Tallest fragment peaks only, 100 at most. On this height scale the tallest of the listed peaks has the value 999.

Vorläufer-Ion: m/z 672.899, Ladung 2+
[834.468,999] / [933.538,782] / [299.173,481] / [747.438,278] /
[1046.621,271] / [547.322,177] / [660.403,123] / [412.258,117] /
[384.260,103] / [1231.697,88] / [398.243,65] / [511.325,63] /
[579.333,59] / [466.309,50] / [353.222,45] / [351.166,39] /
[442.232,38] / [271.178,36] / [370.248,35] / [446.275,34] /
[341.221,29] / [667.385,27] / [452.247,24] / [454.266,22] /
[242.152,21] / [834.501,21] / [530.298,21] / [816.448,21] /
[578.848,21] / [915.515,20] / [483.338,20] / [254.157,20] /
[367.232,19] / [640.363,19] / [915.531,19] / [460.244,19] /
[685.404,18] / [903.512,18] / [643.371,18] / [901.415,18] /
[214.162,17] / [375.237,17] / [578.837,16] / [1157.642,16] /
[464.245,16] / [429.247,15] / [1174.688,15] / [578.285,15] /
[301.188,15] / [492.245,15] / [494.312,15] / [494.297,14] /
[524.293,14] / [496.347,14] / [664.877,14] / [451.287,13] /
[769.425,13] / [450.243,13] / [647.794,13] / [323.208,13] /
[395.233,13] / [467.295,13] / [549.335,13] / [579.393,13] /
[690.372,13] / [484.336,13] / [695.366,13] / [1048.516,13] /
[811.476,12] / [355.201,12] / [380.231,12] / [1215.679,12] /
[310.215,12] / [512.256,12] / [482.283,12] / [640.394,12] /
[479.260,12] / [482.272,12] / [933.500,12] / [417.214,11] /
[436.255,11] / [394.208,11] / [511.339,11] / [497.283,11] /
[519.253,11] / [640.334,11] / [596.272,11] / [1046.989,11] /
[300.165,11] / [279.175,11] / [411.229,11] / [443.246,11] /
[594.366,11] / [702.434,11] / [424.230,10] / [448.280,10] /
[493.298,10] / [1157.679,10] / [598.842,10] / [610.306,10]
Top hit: IGQIVSSITASLR
Match confidence: secure, 99%
Mods: none; Formula: C58H105N17O19; Calculated monoisotopic mass: 1343.7773 Da; Intensity explained: 78%; Backbone bonds with an ion: 10 of 12; Cleavage: one end was not made by the enzyme
Ion assignments:
242.152,int. QI
271.178,a3
299.173,b3
341.221,int. QIV
375.237,y3
384.260,a4
395.233,b4-NH3
398.243,int. GQIV
412.258,b4
429.247,y4-NH3
446.275,y4
494.297,b5-NH3
511.325,b5
530.298,y5-NH3
547.322,y5
578.837,y11-H2O^2+
579.333,y11-NH3^2+
643.371,y6-NH3
660.403,y6
667.385,b7-H2O
747.438,y7
816.448,y8-H2O
834.468,y8
915.531,y9-H2O
933.538,y9
1046.621,y10
1157.642,y11-NH3
1174.688,y11
1231.697,y12

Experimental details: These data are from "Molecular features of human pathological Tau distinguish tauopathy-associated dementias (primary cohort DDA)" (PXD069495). Sample from Homo sapiens. The sample: material: cerebral cortex; clinical group: chronic traumatic encephalopathy; extract: sarkosyl-insoluble fraction. Enzyme used for proteolysis: trypsin. The experiment used timsTOF Pro as its mass spectrometer.